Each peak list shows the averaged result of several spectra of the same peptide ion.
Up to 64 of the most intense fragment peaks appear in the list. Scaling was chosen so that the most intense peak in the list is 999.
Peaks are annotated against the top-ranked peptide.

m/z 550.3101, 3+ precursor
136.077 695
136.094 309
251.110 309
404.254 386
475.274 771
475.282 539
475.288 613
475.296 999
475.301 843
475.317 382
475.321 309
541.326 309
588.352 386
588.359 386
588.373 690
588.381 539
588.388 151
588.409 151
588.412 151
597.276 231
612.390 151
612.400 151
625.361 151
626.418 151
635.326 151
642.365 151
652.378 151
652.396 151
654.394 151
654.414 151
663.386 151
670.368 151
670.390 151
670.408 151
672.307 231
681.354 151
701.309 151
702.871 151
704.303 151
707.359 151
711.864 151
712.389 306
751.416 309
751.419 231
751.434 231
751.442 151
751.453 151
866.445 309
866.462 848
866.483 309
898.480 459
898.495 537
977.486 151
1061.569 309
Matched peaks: 136.077: immonium Y; 404.254: y4; 475.288: y5; 541.326: b5; 588.373: y6; 626.418: a6; 654.414: b6; 702.871: y13-H2O^2; 707.359: b13-H2O^2; 711.864: y13^2; 751.434: y7; 866.462: y8; 898.495: b8; 977.486: y9-H2O; 1061.569: b9
Best match: ILKADIEDYLASVAK
Posterior probability: 0.99
Modified residues: none
Elemental formula: C75H125N17O24
Bonds covered: 8 of 14
Order taken from the database: K3-D5, S12-K15

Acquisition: Sample source (organism): Zea mays. Fragmented using CID.